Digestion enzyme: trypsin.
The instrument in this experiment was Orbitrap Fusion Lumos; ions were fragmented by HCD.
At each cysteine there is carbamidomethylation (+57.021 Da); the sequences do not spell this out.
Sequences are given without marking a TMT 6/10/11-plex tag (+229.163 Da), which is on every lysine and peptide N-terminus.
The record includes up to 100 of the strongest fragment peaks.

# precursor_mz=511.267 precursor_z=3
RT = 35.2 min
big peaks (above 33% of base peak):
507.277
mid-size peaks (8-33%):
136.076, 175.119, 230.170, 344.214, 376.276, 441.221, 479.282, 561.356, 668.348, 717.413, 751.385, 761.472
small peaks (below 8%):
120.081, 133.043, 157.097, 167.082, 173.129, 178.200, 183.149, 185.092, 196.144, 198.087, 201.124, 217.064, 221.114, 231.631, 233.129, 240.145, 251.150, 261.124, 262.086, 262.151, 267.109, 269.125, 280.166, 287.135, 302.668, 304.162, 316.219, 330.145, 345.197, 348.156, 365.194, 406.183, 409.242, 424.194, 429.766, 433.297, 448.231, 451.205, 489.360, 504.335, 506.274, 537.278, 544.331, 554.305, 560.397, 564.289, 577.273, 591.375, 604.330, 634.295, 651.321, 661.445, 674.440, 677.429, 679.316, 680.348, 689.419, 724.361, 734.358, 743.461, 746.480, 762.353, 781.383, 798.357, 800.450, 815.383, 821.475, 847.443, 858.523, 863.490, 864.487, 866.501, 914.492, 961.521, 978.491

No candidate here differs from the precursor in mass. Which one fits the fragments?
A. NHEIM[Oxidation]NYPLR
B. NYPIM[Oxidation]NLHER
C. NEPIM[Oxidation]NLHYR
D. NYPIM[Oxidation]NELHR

The answer is B, NYPIM[Oxidation]NLHER. Matches (b and y ions) = 2 for A, 12 for B, 2 for C and 9 for D.

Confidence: 99%
Peak assignments: 507.277 is b2 | 344.214 is b1 | 751.385 is y6-64 | 479.282 is a2 | 668.348 is y5 | 717.413 is b4 | 441.221 is y3 | 136.076 is immonium Y | 175.119 is y1 | 230.170 is cleaved tag | 689.419 is a4 | 554.305 is y4 | 304.162 is y2 | 604.330 is b3 | 424.194 is y3-17 | 651.321 is y5-17 | 815.383 is y6 | 914.492 is b6-64 | 267.109 is internal HE | 316.219 is a1 | 221.114 is y3^2 | 233.129 is internal YP-28 | 961.521 is y8-64 | 800.450 is b5-64 | 251.150 is internal LH | 262.086 is internal M[Oxidation]N | 261.124 is internal YP | 537.278 is y4-17 | 978.491 is b6 | 365.194 is internal NLH | 287.135 is y2-17 | 798.357 is y6-17